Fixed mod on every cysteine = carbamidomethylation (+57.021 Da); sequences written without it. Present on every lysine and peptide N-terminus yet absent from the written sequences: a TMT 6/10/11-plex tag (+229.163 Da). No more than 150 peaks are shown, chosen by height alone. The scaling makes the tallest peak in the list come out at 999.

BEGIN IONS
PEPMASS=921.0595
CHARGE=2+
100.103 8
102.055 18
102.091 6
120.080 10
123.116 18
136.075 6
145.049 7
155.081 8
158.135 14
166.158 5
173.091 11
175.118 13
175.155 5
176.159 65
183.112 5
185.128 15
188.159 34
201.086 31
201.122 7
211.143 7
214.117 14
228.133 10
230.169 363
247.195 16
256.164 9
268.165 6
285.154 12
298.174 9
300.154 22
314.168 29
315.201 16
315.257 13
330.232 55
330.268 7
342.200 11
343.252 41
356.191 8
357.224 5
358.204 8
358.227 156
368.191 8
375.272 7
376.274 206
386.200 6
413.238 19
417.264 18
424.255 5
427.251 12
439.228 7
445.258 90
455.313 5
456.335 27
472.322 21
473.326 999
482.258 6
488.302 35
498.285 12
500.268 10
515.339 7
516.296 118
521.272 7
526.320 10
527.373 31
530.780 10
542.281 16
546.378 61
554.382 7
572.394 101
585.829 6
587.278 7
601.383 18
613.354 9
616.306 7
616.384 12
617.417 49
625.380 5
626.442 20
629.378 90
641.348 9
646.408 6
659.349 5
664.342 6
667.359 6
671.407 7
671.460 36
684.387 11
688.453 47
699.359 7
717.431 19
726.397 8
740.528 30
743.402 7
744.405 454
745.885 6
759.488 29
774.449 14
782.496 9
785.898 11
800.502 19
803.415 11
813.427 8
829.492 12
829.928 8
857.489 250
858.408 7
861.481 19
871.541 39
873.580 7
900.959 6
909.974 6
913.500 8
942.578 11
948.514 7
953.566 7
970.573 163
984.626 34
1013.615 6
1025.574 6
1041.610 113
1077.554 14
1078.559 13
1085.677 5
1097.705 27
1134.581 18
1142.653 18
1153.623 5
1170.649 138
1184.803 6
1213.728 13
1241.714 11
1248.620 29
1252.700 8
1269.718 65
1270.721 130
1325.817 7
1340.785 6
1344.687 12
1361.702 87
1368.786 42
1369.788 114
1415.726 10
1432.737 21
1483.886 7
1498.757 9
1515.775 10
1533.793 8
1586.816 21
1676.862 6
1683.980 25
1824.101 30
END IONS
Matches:
#1 QSALDILAEVVPK (prob. 99%)
Mods: only the fixed ones; Elemental formula: C78[13C]8H147N17[15N]2O24; Calculated mass: 1840.1075 Da; Precursor error: -1.7 ppm; Share of listed intensity explained: 70%; Bonds covered: 12 of 12; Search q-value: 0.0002; Taxon: Nematostella vectensis; Precursor neutral mass: 1840.104 Da
Fragment matches: {"473.326": "y2", "744.405": "b5", "230.169": "whole tag", "857.489": "b6", "376.274": "y1", "970.573": "b7", "358.227": "b1", "1170.649": "b9", "516.296": "b3", "1041.610": "b8", "572.394": "y3", "445.258": "b2", "629.378": "b4", "1269.718": "b10", "330.232": "a1", "1368.786": "b11", "871.541": "y6", "671.460": "y4", "488.302": "a3", "984.626": "y7", "201.086": "int. AE", "314.168": "int. LAE", "1097.705": "y8", "300.154": "int. ALD", "800.502": "y5", "413.238": "int. ALDI", "601.383": "a4", "102.055": "imm(E)", "1142.653": "a9", "417.264": "a2", "185.128": "int. AL", "427.251": "b2-H2O", "829.492": "a6", "498.285": "b3-H2O", "173.091": "int. AE-CO", "342.200": "int. LDI", "942.578": "a7", "782.496": "y5-H2O", "726.397": "b5-H2O", "1252.700": "b10-NH3", "1483.886": "y12", "1325.817": "y10", "554.382": "y3-H2O", "1340.785": "a11", "1013.615": "a8", "455.313": "y2-H2O", "1153.623": "b9-NH3"}

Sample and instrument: The specimen is from Nematostella vectensis. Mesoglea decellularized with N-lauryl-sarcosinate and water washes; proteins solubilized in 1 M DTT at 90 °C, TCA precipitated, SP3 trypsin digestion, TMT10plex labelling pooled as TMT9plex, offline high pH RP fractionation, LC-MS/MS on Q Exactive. Recorded for this sample: material: decellularized mesoglea (extracellular matrix). The peptides come from proteins digested with trypsin. The peptides were measured on Q Exactive.